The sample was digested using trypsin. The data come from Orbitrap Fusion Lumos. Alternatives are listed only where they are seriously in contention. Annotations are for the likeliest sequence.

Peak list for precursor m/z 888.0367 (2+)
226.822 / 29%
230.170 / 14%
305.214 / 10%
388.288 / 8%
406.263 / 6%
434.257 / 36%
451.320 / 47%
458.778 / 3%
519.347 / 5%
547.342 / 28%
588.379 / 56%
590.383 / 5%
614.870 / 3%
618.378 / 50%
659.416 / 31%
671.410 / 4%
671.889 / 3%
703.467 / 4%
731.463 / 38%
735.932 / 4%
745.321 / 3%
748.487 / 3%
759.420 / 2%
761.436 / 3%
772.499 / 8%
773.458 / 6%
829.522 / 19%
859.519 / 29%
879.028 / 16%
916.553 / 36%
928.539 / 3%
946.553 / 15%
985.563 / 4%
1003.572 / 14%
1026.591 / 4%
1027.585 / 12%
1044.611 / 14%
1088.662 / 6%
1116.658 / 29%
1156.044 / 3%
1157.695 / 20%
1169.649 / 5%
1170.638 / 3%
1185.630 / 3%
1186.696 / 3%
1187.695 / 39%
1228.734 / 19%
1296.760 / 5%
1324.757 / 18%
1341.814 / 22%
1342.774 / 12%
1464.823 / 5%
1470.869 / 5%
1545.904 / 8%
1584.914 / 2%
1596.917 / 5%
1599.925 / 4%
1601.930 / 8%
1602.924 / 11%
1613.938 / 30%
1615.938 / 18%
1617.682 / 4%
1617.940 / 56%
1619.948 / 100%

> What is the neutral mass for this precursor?
1774.059 Da, obtained as 2 × (m/z − 1.00728).

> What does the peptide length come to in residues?
11 residues.

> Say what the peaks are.
y1 +K[TMTpro] = 451.320, y2 +H = 588.379, y3 +A = 659.416, y4 +L = 772.499, y5 +G = 829.522, y6 +S = 916.553, y6²⁺ = 458.778, y7 +Q = 1044.611, y8 +L = 1157.695, y9 +A = 1228.734, y9²⁺ = 614.870, y10 +L = 1341.814, y10²⁺ = 671.410, b1 +[TMTpro]-E = 434.257, b2 +L = 547.342, b3 +A = 618.378, b4 +L = 731.463, b5 +Q = 859.519, b6 +S = 946.553, b7 +G = 1003.572, b8 +L = 1116.658, b9 +A = 1187.695, b10 +H = 1324.757, y7-NH3 = 1027.585, b6-H2O = 928.539, b7-H2O = 985.563, a1 = 406.263, a2 = 519.347, a3 = 590.383, a4 = 703.467, a8 = 1088.662, a10 = 1296.760, parent-H2O²⁺ = 879.028, cleaved tag = 305.214

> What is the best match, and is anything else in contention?
1. [TMTpro]-ELALQSGLAHK[TMTpro] | 0.99

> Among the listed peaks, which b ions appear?
b1, b2, b3, b4, b5, b6, b7, b8, b9 and b10.

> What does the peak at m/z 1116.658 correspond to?
Peak m/z 1116.658 -> b8: the first 8 residues (ELALQSGL), charge 1+.

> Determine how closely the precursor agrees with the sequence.
Since the calculated m/z is 888.0372, the error works out to -0.5 ppm.

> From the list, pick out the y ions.
y1, y2, y3, y4, y5, y6, y7, y8, y9 and y10.